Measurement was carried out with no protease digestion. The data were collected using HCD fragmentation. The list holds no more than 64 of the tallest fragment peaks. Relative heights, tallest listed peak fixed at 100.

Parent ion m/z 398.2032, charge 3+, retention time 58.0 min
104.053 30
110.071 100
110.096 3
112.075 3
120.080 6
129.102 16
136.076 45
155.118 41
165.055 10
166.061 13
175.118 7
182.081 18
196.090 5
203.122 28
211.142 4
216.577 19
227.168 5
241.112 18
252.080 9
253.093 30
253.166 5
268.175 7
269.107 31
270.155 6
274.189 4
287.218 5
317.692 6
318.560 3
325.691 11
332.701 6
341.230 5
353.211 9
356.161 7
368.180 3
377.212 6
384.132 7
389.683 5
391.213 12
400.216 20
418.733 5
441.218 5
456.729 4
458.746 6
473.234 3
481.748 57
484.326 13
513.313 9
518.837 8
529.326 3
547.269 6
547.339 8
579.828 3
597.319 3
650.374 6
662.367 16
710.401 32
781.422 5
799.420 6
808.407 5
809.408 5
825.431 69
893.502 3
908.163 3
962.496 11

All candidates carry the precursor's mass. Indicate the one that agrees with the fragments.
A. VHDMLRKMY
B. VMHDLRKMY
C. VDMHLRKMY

Option B. Matched b and y ions stand at 5 for A, 9 for B and 5 for C.

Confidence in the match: 99%
Ion assignments: 104.053 is imm M, 110.071 is imm H, 136.076 is imm Y, 182.081 is y1, 203.122 is a2, 241.112 is int. MH-28, 253.093 is int. HD, 269.107 is int. MH, 368.180 is b3, 384.132 is int. MHD, 441.218 is y3, 473.234 is y7-17^2, 481.748 is y7^2, 513.313 is int. DLRK, 529.326 is int. LRKM, 547.269 is y8^2, 597.319 is y4, 710.401 is y5, 808.407 is y6-17, 809.408 is y6-17 13C, 825.431 is y6, 962.496 is y7